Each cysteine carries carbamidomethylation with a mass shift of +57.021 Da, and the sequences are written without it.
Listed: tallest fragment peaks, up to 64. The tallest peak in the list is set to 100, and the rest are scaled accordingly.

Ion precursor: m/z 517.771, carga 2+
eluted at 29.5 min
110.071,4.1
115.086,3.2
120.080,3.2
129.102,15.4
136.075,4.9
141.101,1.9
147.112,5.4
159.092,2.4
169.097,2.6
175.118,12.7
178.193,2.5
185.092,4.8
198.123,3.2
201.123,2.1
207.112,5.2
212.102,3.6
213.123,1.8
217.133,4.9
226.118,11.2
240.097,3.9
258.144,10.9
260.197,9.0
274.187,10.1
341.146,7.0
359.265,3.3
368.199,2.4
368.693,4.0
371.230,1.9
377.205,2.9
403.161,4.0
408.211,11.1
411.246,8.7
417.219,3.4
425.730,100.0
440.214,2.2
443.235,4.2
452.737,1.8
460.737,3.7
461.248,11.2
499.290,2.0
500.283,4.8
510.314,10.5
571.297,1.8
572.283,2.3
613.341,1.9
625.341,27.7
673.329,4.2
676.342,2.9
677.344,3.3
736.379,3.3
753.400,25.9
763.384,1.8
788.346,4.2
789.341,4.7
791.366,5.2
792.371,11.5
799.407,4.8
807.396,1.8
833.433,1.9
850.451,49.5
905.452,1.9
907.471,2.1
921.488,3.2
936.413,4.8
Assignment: (ac)-AAPQDVHVR (0.99)
Modifications: acetylation on the N-terminus
Chemical formula: C44H71N15O14
Theoretical neutral mass: 1033.5305 Da
Matched intensity: 65%
Protein: Vesicle transport protein SEC20 (BNIP1, Q12981)
Location: 2-10
Residues the ladder does not order: none
Assignments: 110.071: imm. H | 141.101: AP-CO internal | 169.097: AP internal | 175.118: y1 | 185.092: b2 | 198.123: PQ-CO internal | 226.118: PQ internal | 274.187: y2 | 341.146: PQD internal | 368.199: y6-H2O++ | 368.693: y6-NH3++ | 377.205: y6++ | 411.246: y3 | 417.219: y7-NH3++ | 425.730: y7++ | 440.214: PQDV internal | 452.737: y8-NH3++ | 461.248: y8++ | 510.314: y4 | 625.341: y5 | 676.342: PQDVHV internal | 736.379: y6-NH3 | 753.400: y6 | 833.433: y7-NH3 | 850.451: y7 | 921.488: y8

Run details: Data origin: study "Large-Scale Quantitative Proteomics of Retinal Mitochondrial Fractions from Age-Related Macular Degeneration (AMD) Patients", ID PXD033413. Origin (species): Homo sapiens. Sample conditions: material: retinal pigment epithelium, organelle-enriched fraction; clinical group: no AMD (Minnesota Grading System stage 1). Digestion: trypsin. The mass spectrometer used for acquisition was Orbitrap Fusion Lumos.